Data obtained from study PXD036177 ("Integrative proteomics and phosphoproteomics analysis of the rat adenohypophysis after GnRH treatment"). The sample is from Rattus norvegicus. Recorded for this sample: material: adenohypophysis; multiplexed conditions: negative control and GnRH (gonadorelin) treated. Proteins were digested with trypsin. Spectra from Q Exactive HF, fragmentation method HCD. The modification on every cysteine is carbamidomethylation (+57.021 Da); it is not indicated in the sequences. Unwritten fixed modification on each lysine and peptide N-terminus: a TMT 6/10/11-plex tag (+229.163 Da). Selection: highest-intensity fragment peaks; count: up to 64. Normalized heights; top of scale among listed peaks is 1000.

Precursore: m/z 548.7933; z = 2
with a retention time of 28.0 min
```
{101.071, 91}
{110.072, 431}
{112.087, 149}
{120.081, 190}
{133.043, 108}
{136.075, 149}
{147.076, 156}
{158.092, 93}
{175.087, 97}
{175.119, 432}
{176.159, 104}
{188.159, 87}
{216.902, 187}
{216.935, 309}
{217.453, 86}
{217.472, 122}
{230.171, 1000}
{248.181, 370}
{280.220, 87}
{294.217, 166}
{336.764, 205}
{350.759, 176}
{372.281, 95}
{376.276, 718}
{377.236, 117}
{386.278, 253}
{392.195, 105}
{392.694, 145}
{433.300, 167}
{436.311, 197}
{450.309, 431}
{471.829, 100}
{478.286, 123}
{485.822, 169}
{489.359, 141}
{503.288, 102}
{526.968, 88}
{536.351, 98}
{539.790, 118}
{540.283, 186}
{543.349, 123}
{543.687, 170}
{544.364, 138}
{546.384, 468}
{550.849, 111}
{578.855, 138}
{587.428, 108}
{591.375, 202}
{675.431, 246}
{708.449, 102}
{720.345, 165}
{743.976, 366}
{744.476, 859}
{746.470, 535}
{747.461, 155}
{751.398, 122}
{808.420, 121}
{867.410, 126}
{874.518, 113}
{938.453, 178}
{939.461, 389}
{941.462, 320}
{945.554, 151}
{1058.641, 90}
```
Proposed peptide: FTICGNR (0.90)
Formula: C44[13C]4H78N13[15N]O13S
Calculated monoisotopic mass: 1095.5698 Da
Share of listed intensity explained: 23%
Observed mass: 1095.572 Da
Residues whose order the peaks leave open: none
Peaks accounted for:
```
{101.071, 91} ?
{110.072, 431} ?
{112.087, 149} Imm-R-NH3
{120.081, 190} Imm-F
{133.043, 108} Imm-C(cam)
{136.075, 149} ?
{147.076, 156} ?
{158.092, 93} y1-NH3+
{175.087, 97} ?
{175.119, 432} y1+
{176.159, 104} ?
{188.159, 87} ?
{216.902, 187} ?
{216.935, 309} ?
{217.453, 86} ?
{217.472, 122} ?
{230.171, 1000} tag ion
{248.181, 370} ?
{280.220, 87} ?
{294.217, 166} ?
{336.764, 205} ?
{350.759, 176} ?
{372.281, 95} ?
{376.276, 718} ?
{377.236, 117} b1+
{386.278, 253} ?
{392.195, 105} ?
{392.694, 145} ?
{433.300, 167} ?
{436.311, 197} ?
{450.309, 431} ?
{471.829, 100} ?
{478.286, 123} b2+
{485.822, 169} ?
{489.359, 141} ?
{503.288, 102} ?
{526.968, 88} ?
{536.351, 98} ?
{539.790, 118} prec-H2O++
{540.283, 186} prec-NH3++
{543.349, 123} ?
{543.687, 170} ?
{544.364, 138} ?
{546.384, 468} ?
{550.849, 111} ?
{578.855, 138} ?
{587.428, 108} ?
{591.375, 202} b3+
{675.431, 246} ?
{708.449, 102} ?
{720.345, 165} y6+
{743.976, 366} ?
{744.476, 859} ?
{746.470, 535} ?
{747.461, 155} ?
{751.398, 122} b4+
{808.420, 121} b5+
{867.410, 126} ?
{874.518, 113} ?
{938.453, 178} ?
{939.461, 389} ?
{941.462, 320} ?
{945.554, 151} ?
{1058.641, 90} ?
```
Another precursor seems to contribute: KIAQAEGLK/3 at m/z 549.03, with y1+ 376.276, y2+ 489.359, y3+ 546.384, y6+ 874.518, y7+ 945.554, y8+ 1058.641